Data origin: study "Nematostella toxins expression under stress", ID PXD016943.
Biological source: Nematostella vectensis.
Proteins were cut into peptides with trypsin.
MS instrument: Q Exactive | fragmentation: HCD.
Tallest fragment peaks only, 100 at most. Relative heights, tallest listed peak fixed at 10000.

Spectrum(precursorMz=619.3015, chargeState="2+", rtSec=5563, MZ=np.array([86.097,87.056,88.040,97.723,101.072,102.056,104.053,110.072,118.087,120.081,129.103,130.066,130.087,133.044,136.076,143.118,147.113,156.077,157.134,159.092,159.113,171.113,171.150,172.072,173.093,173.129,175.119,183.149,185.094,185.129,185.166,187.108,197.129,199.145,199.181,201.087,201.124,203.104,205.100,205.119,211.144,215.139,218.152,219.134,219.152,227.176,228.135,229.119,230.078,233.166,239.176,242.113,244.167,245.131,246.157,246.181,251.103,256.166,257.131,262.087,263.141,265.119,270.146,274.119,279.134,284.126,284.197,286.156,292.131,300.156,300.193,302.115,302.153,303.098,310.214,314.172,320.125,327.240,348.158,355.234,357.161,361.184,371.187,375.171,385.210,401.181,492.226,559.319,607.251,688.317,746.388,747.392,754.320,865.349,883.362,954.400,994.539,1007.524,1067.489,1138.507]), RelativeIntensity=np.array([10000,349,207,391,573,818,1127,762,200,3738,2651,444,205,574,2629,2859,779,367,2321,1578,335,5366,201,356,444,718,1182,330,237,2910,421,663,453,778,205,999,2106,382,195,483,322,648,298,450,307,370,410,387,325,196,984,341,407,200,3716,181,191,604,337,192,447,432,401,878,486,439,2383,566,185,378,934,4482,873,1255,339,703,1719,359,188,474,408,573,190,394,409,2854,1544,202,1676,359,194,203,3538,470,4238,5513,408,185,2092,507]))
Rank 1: VALAEFDMDAR [confident]
Formula: C53H84N14O18S
Matched intensity: 57%
Protein's organism: Nematostella vectensis
Labelled peaks: 86.097 (Imm-L/I), 88.040 (Imm-D), 102.056 (Imm-E), 104.053 (Imm-M), 120.081 (Imm-F), 143.118 (a2), 157.134 (int(AL-28)), 171.113 (b2), 173.093 (int(AE-28)), 175.119 (y1), 185.129 (int(AL)), 201.087 (int(AE)), 246.157 (y2), 256.166 (int(ALA)), 284.197 (b3), 314.172 (int(LAE)), 327.240 (a4), 348.158 (int(AEF)), 355.234 (b4), 361.184 (y3), 385.210 (int(ALAE)), 492.226 (y4), 607.251 (y5), 754.320 (y6), 865.349 (y7-18), 883.362 (y7), 954.400 (y8), 1067.489 (y9)